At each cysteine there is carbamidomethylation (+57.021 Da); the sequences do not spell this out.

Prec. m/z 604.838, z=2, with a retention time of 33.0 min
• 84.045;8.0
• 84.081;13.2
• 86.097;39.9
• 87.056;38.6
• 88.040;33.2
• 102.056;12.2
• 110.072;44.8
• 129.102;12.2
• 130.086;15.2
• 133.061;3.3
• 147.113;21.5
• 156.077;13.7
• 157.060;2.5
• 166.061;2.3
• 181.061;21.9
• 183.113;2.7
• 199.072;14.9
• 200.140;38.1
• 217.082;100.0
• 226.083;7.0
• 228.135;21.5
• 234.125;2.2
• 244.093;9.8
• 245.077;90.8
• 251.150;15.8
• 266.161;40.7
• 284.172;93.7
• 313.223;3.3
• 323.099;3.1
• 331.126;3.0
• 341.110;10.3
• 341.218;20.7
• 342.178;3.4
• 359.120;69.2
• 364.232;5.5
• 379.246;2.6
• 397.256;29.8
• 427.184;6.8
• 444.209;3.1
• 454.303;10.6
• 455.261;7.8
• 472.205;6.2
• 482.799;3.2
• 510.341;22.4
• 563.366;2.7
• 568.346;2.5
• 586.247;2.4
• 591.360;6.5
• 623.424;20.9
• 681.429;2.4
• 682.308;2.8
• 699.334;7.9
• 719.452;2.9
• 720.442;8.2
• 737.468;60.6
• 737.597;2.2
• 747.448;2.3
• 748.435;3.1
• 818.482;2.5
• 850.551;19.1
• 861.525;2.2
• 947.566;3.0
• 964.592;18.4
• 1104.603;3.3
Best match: DENINLLIHK
Conf.: almost certain
Modified residues: none | Chemical formula: C53H89N15O17 | Intensity explained: 90% | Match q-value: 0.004 | Neutral mass: 1207.661 Da | Cleavage: one end was not made by the enzyme | Residues the ladder does not order: D1-E2
Ions assigned:
• 84.045;8.0 (imm E-H2O)
• 84.081;13.2 (imm K-NH3)
• 86.097;39.9 (imm L/I)
• 87.056;38.6 (imm N)
• 88.040;33.2 (a1)
• 102.056;12.2 (imm E)
• 110.072;44.8 (imm H)
• 129.102;12.2 (y1-H2O)
• 130.086;15.2 (y1-NH3)
• 133.061;3.3 (none)
• 147.113;21.5 (y1)
• 156.077;13.7 (none)
• 157.060;2.5 (none)
• 166.061;2.3 (none)
• 181.061;21.9 (none)
• 183.113;2.7 (none)
• 199.072;14.9 (none)
• 200.140;38.1 (internal NI-CO)
• 217.082;100.0 (a2)
• 226.083;7.0 (internal EN-H2O)
• 228.135;21.5 (internal NI)
• 234.125;2.2 (none)
• 244.093;9.8 (internal EN)
• 245.077;90.8 (b2)
• 251.150;15.8 (internal IH)
• 266.161;40.7 (y2-H2O)
• 284.172;93.7 (y2)
• 313.223;3.3 (none)
• 323.099;3.1 (none)
• 331.126;3.0 (a3)
• 341.110;10.3 (b3-H2O)
• 341.218;20.7 (internal INL)
• 342.178;3.4 (internal NIN)
• 359.120;69.2 (b3)
• 364.232;5.5 (internal LIH)
• 379.246;2.6 (y3-H2O)
• 397.256;29.8 (y3)
• 427.184;6.8 (none)
• 444.209;3.1 (a4)
• 454.303;10.6 (internal INLL)
• 455.261;7.8 (internal NINL)
• 472.205;6.2 (b4)
• 482.799;3.2 (y8 2+)
• 510.341;22.4 (y4)
• 563.366;2.7 (none)
• 568.346;2.5 (none)
• 586.247;2.4 (b5)
• 591.360;6.5 (none)
• 623.424;20.9 (y5)
• 681.429;2.4 (none)
• 682.308;2.8 (b6-NH3)
• 699.334;7.9 (b6)
• 719.452;2.9 (none)
• 720.442;8.2 (y6-NH3)
• 737.468;60.6 (y6)
• 737.597;2.2 (none)
• 747.448;2.3 (none)
• 748.435;3.1 (none)
• 818.482;2.5 (none)
• 850.551;19.1 (y7)
• 861.525;2.2 (none)
• 947.566;3.0 (y8-NH3)
• 964.592;18.4 (y8)
• 1104.603;3.3 (none)

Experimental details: The protease used was trypsin. Source instrument: Q Exactive.